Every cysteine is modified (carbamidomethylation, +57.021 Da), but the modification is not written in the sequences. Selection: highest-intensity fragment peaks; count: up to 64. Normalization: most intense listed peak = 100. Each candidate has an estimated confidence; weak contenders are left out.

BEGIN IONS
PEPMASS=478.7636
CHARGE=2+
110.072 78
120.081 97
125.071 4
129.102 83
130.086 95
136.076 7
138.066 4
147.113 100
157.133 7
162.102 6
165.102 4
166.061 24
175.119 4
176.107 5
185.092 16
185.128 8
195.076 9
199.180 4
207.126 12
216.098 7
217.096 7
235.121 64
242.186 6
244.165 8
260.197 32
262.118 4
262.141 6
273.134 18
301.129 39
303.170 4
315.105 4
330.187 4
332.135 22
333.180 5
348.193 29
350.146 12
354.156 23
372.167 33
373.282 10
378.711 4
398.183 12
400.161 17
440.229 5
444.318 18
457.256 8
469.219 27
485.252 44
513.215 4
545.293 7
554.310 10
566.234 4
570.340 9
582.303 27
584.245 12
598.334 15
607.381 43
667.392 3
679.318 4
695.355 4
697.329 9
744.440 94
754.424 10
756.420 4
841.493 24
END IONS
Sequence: DPHYALLK
P(correct): 99%
Share of listed intensity explained: 76%
Backbone bonds with an ion: 7 of 7
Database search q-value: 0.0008
Order not fixed by the main ion series: none
Fragment annotation: 147.11 y1+; 260.20 y2+; 373.28 y3+; 444.32 y4+; 607.38 y5+; 744.44 y6+; 841.49 y7+; 350.15 b3+; 584.25 b5+; 697.33 b6+; 129.10 y1-H2O+; 130.09 y1-NH3+; 242.19 y2-H2O+; 195.08 b2-H2O+; 332.14 b3-H2O+; 566.23 b5-H2O+; 679.32 b6-H2O+; 185.09 a2+; 157.13 int. AL-CO; 185.13 int. AL; 207.13 int. PH-CO; 235.12 int. PH; 273.13 int. HY-CO; 301.13 int. HY; 348.19 int. YAL; 372.17 int. HYA; 398.18 int. PHY; 469.22 int. PHYA; 485.25 int. HYAL; 582.30 int. PHYAL; 110.07 imm(H); 136.08 imm(Y)

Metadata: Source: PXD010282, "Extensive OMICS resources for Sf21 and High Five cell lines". The study covers Spodoptera frugiperda and Trichoplusia ni. Conditions of this sample: strain: Sf21; material: cells; extract: tryptic peptides, high pH reversed-phase prefractionated; method: MaxQuant Andromeda peak list, HCD FTMS. Proteins were subjected to digestion with trypsin. Multiply charged fragments may be listed at their singly charged m/z, since the data were charge-deconvoluted.